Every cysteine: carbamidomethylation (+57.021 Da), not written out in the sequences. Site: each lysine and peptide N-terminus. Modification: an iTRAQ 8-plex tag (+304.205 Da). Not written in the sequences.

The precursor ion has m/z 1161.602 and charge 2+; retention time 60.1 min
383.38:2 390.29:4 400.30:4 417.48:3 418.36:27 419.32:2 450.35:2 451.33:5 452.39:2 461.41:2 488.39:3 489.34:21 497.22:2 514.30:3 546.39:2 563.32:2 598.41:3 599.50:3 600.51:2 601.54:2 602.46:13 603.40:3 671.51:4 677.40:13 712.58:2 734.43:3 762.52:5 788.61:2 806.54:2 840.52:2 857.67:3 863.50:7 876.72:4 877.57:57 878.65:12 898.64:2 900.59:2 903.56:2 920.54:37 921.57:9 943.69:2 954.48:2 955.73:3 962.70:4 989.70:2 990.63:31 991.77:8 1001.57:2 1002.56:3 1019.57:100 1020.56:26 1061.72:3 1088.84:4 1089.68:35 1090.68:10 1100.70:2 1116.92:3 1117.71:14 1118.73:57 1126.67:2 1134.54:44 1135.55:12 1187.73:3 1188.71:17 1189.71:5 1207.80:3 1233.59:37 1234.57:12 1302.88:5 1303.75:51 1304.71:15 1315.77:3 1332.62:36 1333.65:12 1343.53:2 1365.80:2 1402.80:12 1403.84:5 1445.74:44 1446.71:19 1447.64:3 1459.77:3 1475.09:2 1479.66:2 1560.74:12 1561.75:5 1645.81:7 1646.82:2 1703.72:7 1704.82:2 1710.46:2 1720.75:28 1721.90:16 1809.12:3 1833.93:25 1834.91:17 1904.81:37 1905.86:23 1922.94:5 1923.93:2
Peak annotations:
y(3) 400.30
y(4) 514.30
y(5) 677.40
y(7) 863.50
y(8) 920.54
y(9) 1019.57
y(10) 1134.54
y(11) 1233.59
y(12) 1332.62
y(13) 1445.74
y(14) 1560.74
y(15) 1720.75
y(16) 1833.93
y(17) 1904.81
b(1) 418.36
b(2) 489.34
b(3) 602.46
b(4) 762.52
b(5) 877.57
b(6) 990.63
b(7) 1089.68
b(8) 1188.71
b(9) 1303.75
b(10) 1402.80
b(11) 1459.77
b(13) 1645.81
b(15) 1922.94
y(4)-NH3 497.22
y(9)-H2O 1001.57
y(9)-NH3 1002.56
y(15)-NH3 1703.72
a(1) 390.29
a(2) 461.41
a(4) 734.43
a(6) 962.70
a(7) 1061.72
b(1) 13C 419.32
b(3) 13C 603.40
b(5) 13C 878.65
y(8) 13C 921.57
b(6) 13C 991.77
y(9) 13C 1020.56
b(7) 13C 1090.68
y(10) 13C 1135.55
b(8) 13C 1189.71
y(11) 13C 1234.57
b(9) 13C 1304.71
y(12) 13C 1333.65
b(10) 13C 1403.84
y(13) 13C 1446.71
y(14) 13C 1561.75
b(13) 13C 1646.82
y(15)-NH3 13C 1704.82
y(15) 13C 1721.90
y(16) 13C 1834.91
y(17) 13C 1905.86
b(15) 13C 1923.93
Peptide: LALCDIVVDVGGEYNPQR, probability 99%
PTMs: only the fixed ones
Molecular formula: C94[13C]7H164N27[15N]O32S
Intensity explained: 84%
Bond coverage: 14 of 17
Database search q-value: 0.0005
Precursor neutral mass: 2321.189 Da

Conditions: Species of origin: Rattus rattus. The sample: material: INS-1E insulinoma cells; strain: INS-1E. The enzyme used for digestion was trypsin. The spectra come from LTQ Orbitrap Velos, and fragmentation was by CID. The fragment scans are low resolution (about ±0.5 m/z).